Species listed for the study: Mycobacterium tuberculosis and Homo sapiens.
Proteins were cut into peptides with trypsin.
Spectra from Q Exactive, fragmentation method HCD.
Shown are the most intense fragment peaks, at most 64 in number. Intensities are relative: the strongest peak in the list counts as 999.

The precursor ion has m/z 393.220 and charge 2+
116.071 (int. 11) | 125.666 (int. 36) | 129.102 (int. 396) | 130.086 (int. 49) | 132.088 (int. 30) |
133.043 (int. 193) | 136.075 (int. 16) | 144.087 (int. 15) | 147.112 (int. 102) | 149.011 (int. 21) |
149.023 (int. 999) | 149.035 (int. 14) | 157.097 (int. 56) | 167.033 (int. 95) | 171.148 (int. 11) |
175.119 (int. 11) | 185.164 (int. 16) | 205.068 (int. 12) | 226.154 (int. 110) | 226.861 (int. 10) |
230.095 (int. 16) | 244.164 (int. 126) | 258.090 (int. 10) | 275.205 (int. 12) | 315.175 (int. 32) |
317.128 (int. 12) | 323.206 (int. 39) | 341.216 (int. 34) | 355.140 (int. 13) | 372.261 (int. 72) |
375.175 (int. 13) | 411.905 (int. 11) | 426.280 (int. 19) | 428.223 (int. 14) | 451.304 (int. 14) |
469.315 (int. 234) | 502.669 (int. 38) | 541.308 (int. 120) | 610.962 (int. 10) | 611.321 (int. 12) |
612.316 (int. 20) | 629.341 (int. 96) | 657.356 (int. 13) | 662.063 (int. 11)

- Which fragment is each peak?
  147.112 y1; 275.205 y2; 372.261 y3; 469.315 y4; 629.341 y5; 315.175 y5 2+; 157.097 b2; 317.128 b3; 130.086 y1-NH3; 451.304 y4-H2O; 612.316 y5-NH3; 129.102 a2; 323.206 internal PPK; 355.140 internal C(+57.02)PP; 133.043 immonium C(cam)

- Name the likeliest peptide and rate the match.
  GVC(+57.02)PPKK, probability 0.99